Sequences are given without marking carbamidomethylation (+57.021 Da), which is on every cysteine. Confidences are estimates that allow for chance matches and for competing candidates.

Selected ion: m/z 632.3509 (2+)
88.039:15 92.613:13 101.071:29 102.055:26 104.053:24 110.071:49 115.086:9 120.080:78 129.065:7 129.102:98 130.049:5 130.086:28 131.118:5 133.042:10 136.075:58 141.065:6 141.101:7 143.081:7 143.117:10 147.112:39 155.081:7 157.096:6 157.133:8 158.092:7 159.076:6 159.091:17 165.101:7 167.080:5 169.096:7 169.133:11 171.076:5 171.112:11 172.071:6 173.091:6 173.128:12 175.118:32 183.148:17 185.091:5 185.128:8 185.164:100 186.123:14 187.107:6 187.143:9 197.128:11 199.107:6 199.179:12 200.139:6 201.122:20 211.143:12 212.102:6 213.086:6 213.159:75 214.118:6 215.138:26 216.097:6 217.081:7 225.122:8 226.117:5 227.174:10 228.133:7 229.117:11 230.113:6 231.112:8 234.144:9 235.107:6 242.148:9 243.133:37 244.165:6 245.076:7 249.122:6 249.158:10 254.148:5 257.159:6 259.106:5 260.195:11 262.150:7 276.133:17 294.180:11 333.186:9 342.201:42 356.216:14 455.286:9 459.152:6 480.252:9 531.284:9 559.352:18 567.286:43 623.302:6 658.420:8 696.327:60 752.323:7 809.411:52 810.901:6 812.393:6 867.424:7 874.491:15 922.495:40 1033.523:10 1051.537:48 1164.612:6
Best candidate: VLELLESFASR
Chance of being right: 0.99
Runners-up: none in contention
Intensity explained: 40% | Backbone bonds with an ion: 10 of 10 | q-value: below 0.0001 | Species: Sparus aurata | Observed mass: 1262.687 Da | Order taken from the database: none
Fragment ions: 175.118 -> y1 +R, 262.150 -> y2 +S, 333.186 -> y3 +A, 480.252 -> y4 +F, 567.286 -> y5 +S, 696.327 -> y6 +E, 809.411 -> y7 +L, 922.495 -> y8 +L, 1051.537 -> y9 +E, 1164.612 -> y10 +L, 213.159 -> b2 +VL, 342.201 -> b3 +E, 455.286 -> b4 +L, 158.092 -> y1-NH3, 1033.523 -> y9-H2O, 185.164 -> a2, 356.216 -> internal LEL, 102.055 -> imm E, 120.080 -> imm F

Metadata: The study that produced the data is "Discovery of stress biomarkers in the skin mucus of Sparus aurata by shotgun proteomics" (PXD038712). The sample was taken from Sparus aurata. Sample conditions: material: skin mucus; treatment: hypoxia. Enzyme: trypsin. The instrument in this experiment was Q Exactive.